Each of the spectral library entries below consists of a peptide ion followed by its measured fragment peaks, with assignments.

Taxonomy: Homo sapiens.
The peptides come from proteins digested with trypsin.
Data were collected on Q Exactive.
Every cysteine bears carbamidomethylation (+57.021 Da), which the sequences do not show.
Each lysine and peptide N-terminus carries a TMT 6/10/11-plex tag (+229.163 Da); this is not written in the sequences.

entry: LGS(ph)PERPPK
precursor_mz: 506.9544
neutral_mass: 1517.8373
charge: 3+
x: [110.071,112.087,115.086,167.081,175.119,176.159,188.159,230.170,237.167,269.681,285.693,315.259,343.254,355.231,363.744,376.275,383.203,400.275,412.254,426.250,435.255,448.241,469.296,473.328,474.294,476.792,480.297,487.307,561.325,569.380,570.380,596.357,631.873,632.373,640.879,641.378,712.420,795.448,1104.612,1106.615]
I: [31,18,14,9,11,13,20,100,9,36,13,12,20,8,13,55,10,17,11,9,9,14,50,66,26,28,43,19,11,9,53,8,14,38,14,29,11,9,9,16]
ann: [null,"imm R-17",null,null,null,null,null,"intact tag","y2^2+",null,"y3^2+","a1","b1","y4-17^2+","y4^2+","y1","int PER","b2",null,"b6-98^2+",null,null,"b3-98","y2","precursor-98^3+","y6^2+",null,null,null,null,"y3",null,null,null,null,null,null,null,null,null]
P(correct): 99%

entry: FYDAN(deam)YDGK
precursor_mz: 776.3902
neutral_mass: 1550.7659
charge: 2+
x: [110.071,120.080,136.075,141.102,159.091,159.133,167.081,175.119,175.156,176.159,188.159,226.118,229.167,230.170,248.180,279.097,317.203,349.243,376.275,377.238,391.196,416.270,433.296,512.306,540.301,548.325,583.345,655.327,671.432,711.385,726.366,744.375,814.450,826.411,841.392,897.447,1012.479,1119.485,1175.548,1394.639]
I: [7,4,4,3,3,2,6,3,6,10,16,3,4,100,8,3,2,19,12,25,2,2,41,4,8,6,4,40,3,35,7,6,3,10,26,8,3,6,2,8]
ann: [null,"imm F","imm Y",null,null,null,null,null,null,null,null,null,null,"intact tag",null,"int YD",null,"a1","y1","b1",null,"y2-17","y2","a2","b2","y3",null,"b3",null,"y4","b4",null,null,"y5","b5","y6","y7","b7","y8",null]
P(correct): 99%

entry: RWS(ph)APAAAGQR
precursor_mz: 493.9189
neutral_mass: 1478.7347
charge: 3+
x: [112.087,115.086,116.070,141.102,158.092,159.091,169.097,175.118,186.087,193.639,230.170,240.134,272.681,307.191,316.197,321.189,326.145,329.215,334.209,342.710,344.249,356.707,369.244,376.275,386.271,426.754,431.235,440.752,461.259,467.263,476.271,487.306,489.358,502.272,538.329,573.309,624.342,670.361,695.381,741.398]
I: [15,15,13,18,17,35,17,43,17,32,49,23,22,28,16,100,22,17,19,46,19,26,14,32,25,17,20,17,23,22,22,17,12,40,17,43,25,61,25,14]
ann: ["imm R-17",null,null,"int AP-28","y1-17","imm W","int AP","y1","int GQ","b1^2+","intact tag","int APA",null,null,null,"b3-98^2+",null,null,null,null,null,"b4-98^2+",null,null,"b1",null,"y4","b6-98^2+","precursor-98^3+",null,"b7-98^2+",null,null,"y5",null,"y6",null,"y7",null,"y8"]
P(correct): 99%